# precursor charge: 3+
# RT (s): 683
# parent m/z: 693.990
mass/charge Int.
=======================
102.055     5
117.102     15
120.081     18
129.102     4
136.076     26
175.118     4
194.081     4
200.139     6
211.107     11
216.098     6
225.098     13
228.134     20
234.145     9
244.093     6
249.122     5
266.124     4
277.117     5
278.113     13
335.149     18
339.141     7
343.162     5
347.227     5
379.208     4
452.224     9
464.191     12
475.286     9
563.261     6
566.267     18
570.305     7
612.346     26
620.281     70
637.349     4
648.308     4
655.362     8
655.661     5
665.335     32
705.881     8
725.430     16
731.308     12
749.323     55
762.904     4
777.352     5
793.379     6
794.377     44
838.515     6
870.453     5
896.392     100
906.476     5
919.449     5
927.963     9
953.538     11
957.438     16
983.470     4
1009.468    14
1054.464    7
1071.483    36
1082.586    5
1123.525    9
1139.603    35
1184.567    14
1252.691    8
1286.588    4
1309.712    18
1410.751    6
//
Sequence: SHNLNVEYNIFEGVEC(+57.02)R
Assignment confidence: 0.99
Runners-up: none
Modified residues: carbamidomethylation on C16; Formula: C89H134N26O30S; Theoretical neutral mass: 2078.9480 Da; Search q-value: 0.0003; Observed mass: 2078.948 Da; Order taken from the database: S1-H2
Assigned peaks: y1 = 175.118 | y2 = 335.149 | y3 = 464.191 | y4 = 563.261 | y5 = 620.281 | y6 = 749.323 | y7 = 896.392 | y8 = 1009.468 | y9 = 1123.525 | y10 = 1286.588 | b2 = 225.098 | b3 = 339.141 | b4 = 452.224 | b5 = 566.267 | b6 = 665.335 | b7 = 794.377 | b8 = 957.438 | b9 = 1071.483 | b10 = 1184.567 | y6-H2O = 731.308 | b6-NH3 = 648.308 | b7-NH3 = 777.352 | b9-NH3 = 1054.464 | int(NL-CO) = 200.139 | int(NL) = 228.134 | int(FE-CO) = 249.122 | int(FE) = 277.117 | int(YN) = 278.113 | int(NVE) = 343.162 | imm E = 102.055 | imm F = 120.081 | imm Y = 136.076

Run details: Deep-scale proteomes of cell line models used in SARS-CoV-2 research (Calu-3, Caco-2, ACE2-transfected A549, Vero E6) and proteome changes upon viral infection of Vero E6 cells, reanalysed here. Proteolytic enzyme: trypsin. Instrument = Orbitrap Fusion Lumos.